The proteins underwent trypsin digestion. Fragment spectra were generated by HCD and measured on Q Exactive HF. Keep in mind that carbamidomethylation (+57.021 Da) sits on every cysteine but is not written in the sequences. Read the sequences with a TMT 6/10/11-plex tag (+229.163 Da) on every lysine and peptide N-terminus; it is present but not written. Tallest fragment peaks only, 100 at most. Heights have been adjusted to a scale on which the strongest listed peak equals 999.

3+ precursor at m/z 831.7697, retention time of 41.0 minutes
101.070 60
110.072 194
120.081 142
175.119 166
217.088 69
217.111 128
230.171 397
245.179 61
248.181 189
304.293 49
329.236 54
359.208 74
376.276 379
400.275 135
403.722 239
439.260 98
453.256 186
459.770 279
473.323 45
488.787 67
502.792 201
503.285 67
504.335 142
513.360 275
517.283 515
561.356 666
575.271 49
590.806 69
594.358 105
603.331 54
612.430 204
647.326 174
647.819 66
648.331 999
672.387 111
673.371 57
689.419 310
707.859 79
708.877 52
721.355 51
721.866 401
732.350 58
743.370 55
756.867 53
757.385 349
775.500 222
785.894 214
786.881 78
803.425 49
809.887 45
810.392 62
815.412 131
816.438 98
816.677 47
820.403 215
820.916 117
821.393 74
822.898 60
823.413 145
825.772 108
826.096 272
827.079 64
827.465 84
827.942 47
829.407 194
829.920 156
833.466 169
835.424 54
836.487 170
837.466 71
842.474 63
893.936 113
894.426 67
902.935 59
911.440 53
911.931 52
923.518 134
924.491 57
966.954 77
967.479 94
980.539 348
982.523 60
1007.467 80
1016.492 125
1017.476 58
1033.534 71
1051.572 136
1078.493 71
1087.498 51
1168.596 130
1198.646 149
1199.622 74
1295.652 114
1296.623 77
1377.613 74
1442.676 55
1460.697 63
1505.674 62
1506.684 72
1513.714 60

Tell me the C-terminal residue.
It is lysine (K).

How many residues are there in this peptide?
The peptide has 16 residues.

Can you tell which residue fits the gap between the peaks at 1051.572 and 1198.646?
Between the peaks lies a gap of 147.074, matching phenylalanine (F), for which the residue mass is 147.068.

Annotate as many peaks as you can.
imm(Q) = 101.070 | imm(F) = 120.081 | whole tag = 230.171 | y1 = 376.276 | y6-H2O++ = 453.256 | b4++ = 459.770 | y2 = 504.335 | b5++ = 517.283 | y3 = 561.356 | b7++ = 648.331 | y4-NH3 = 672.387 | y4 = 689.419 | b8++ = 721.866 | b9++ = 757.385 | b10++ = 785.894 | b11-H2O++ = 820.403 | precursor-H2O+++ = 825.772 | precursor-NH3+++ = 826.096 | b11++ = 829.407 | y5 = 836.487 | b12-H2O++ = 893.936 | b12-NH3++ = 894.426 | b12++ = 902.935 | y6 = 923.518 | y7 = 980.539 | y8 = 1051.572 | y9 = 1198.646 | b7 = 1295.652

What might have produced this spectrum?
* KSEDDFDFAGSFQGQK [near certain]

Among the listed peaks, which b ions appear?
b4, b5, b7, b8, b9, b10, b11 and b12.

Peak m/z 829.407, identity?
The identity of the m/z 829.407 peak is b11++: the first 11 residues (KSEDDFDFAGS), charge 2+.

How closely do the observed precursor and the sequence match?
The theoretical value, m/z 831.7670, yields a relative error of +3.2 ppm.